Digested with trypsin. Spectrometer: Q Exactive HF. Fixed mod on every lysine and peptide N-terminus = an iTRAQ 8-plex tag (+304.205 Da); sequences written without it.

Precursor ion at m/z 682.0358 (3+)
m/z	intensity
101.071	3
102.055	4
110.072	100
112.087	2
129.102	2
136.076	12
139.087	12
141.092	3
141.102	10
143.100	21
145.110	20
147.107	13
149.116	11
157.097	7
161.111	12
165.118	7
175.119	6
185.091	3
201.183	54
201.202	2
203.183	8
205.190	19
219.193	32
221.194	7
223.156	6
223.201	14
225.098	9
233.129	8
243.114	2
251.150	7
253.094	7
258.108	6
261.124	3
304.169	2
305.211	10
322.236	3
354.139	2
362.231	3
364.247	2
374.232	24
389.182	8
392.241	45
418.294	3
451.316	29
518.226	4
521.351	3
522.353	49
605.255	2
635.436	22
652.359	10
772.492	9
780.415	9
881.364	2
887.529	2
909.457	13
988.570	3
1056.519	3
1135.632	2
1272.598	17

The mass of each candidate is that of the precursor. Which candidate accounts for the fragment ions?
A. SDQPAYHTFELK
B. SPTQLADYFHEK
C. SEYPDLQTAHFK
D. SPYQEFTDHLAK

D

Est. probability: 99%
Assignments:
ion	m/z
Q immonium	101.071
E immonium	102.055
H immonium	110.072
Y immonium	136.076
internal-HL-CO	223.156
internal-DH-CO	225.098
internal-PY-CO	233.129
internal-HL	251.150
internal-DH	253.094
internal-QE	258.108
internal-PY	261.124
cleaved tag	305.211
internal-TDH	354.139
a1	364.247
internal-PYQ	389.182
b1	392.241
y1	451.316
y2	522.353
y3	635.436
b3	652.359
y4	772.492
b4	780.415
y5	887.529
b5	909.457
y6	988.570
b6	1056.519
y7	1135.632
b8	1272.598